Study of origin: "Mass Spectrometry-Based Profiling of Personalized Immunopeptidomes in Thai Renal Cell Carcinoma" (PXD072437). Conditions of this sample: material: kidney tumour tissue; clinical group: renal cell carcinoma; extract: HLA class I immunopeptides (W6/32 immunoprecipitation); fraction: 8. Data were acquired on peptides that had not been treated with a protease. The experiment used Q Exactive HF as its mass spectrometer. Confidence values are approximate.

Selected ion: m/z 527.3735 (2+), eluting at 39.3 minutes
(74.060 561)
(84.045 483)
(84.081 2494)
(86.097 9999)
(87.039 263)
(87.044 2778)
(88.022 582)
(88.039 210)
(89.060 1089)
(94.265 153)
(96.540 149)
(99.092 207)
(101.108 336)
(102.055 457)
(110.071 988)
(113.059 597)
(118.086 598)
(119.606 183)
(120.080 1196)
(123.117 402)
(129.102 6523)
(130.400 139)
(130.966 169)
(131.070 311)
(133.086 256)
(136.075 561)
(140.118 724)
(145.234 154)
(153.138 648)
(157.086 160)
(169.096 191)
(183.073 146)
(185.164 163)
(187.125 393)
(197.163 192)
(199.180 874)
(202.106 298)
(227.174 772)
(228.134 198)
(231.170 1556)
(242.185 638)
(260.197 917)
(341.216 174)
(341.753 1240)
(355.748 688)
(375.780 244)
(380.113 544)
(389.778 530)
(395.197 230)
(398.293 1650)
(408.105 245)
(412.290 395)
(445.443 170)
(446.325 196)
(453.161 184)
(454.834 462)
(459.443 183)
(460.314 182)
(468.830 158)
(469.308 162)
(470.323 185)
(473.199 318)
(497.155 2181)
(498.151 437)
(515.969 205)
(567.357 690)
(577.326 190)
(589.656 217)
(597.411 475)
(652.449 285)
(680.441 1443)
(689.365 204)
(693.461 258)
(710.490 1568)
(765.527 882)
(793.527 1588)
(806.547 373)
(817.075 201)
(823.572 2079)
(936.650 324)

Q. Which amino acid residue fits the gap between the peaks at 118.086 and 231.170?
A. Gap: 113.084 | Match: leucine or isoleucine (L/I) | Residue mass: 113.084

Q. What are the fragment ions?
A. 118.086 y1 | 231.170 y2 | 242.185 b2 | 597.411 b5 | 710.490 b6 | 355.748 b6++ | 823.572 b7 | 412.290 b7++ | 936.650 b8 | 468.830 b8++ | 693.461 b6-NH3 | 806.547 b7-NH3 | 460.314 b8-NH3++ | 101.108 a1 | 341.216 int(NLI) | 469.308 int(LKNL) | 84.081 immonium K-NH3 | 86.097 immonium L/I

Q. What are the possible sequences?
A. KLKNLILLV
Match confidence: 95%